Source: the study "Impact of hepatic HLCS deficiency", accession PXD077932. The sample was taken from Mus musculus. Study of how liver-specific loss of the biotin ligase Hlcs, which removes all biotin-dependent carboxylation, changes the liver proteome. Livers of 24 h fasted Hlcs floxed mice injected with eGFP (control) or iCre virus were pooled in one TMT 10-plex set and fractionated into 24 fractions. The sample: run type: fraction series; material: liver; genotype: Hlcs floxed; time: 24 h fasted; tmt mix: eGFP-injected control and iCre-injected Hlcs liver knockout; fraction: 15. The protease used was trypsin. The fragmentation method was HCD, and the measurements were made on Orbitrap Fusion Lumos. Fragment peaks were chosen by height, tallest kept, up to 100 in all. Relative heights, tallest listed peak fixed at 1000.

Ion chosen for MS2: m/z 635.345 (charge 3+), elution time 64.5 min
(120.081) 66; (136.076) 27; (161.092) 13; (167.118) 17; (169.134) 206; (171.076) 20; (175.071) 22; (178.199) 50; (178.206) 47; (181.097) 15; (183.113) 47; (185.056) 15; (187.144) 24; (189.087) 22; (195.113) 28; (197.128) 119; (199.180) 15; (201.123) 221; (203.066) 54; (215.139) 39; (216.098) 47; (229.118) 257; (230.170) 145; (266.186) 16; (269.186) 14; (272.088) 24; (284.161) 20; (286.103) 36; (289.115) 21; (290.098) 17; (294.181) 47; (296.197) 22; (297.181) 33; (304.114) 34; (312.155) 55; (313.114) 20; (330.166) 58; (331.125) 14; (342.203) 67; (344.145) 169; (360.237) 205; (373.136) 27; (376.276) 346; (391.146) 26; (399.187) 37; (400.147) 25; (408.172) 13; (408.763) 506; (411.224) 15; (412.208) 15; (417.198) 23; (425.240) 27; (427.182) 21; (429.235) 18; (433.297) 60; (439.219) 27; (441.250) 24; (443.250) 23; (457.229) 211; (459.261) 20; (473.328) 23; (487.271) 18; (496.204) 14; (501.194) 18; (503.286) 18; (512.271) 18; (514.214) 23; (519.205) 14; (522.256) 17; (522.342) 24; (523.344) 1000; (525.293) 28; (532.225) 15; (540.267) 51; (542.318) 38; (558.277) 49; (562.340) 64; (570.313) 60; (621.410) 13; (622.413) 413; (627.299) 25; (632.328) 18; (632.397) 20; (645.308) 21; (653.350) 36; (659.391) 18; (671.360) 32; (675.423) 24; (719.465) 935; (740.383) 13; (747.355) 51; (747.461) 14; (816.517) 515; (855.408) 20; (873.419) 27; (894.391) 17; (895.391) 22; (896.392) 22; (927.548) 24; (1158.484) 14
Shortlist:
1. LDLDLTSDSQPPVFK(+229.16) [high, 99%]
PTMs: a TMT 6/10/11-plex tag on K15
Chemical formula: C83[13C]4H139N18[15N]O28
Protein: Transcription intermediary factor 1-beta (Trim28, Q62318)
Precursor neutral mass: 1903.013 Da
Annotated peaks: 120.08 (imm. F), 161.09 (internal TS-CO), 167.12 (internal PP-CO), 169.13 (internal PV-CO), 171.08 (internal TS-H2O), 175.07 (internal SD-CO), 185.06 (internal SD-H2O), 187.14 (internal LT-CO), 189.09 (internal TS), 195.11 (internal PP), 197.13 (internal PV), 201.12 (a2), 203.07 (internal SD), 215.14 (internal LT), 216.10 (internal SQ), 229.12 (b2), 230.17 (whole tag), 272.09 (internal SDS-H2O), 286.10 (internal TSD-H2O), 290.10 (internal SDS), 294.18 (internal PPV), 304.11 (internal TSD), 312.16 (internal DLT-H2O), 313.11 (internal DSQ-H2O), 330.17 (internal DLT), 331.13 (internal DSQ), 342.20 (b3), 344.15 (internal DLD), 360.24 (y4 2+), 376.28 (y1), 391.15 (internal TSDS), 408.76 (y5 2+), 417.20 (internal DLTS), 429.24 (a4), 439.22 (b4-H2O), 441.25 (internal PPVF), 443.25 (internal LDLT), 457.23 (b4), 523.34 (y2), 542.32 (a5), 570.31 (b5), 622.41 (y3), 653.35 (b6-H2O), 671.36 (b6), 719.47 (y4), 740.38 (b7-H2O), 816.52 (y5), 855.41 (b8-H2O), 873.42 (b8), 927.55 (y6-NH3)